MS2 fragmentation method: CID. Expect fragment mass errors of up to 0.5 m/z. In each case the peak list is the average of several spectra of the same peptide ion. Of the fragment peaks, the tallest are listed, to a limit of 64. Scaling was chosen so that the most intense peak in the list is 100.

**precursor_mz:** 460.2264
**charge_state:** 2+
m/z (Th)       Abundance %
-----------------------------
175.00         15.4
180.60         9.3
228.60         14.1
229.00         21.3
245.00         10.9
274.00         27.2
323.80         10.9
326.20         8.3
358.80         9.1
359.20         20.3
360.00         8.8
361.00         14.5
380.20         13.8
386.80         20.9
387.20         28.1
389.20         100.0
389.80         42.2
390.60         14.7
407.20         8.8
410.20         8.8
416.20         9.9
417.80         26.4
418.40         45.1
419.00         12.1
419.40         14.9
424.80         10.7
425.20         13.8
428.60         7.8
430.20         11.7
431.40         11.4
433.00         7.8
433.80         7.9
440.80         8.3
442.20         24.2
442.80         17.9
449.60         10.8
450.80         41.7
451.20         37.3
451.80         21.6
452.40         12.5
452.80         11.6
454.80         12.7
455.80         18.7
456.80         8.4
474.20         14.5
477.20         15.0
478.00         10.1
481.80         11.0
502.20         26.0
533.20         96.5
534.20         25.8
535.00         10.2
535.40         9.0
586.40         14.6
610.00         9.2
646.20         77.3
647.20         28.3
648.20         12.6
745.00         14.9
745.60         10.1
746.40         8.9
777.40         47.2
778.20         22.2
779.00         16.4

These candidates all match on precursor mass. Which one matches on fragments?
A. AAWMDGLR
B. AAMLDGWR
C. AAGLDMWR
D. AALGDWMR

Answer: B, AAMLDGWR.

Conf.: very high
Labelled peaks: y1 175.00, b3 274.00, y5++ 323.80, y2 361.00, b4 387.20, y6++ 389.20, y3 418.40, y7++ 424.80, p-H2O++ 450.80, b5 502.20, y4 533.20, y4 13C 534.20, y5 646.20, y5 13C 647.20, y6 777.40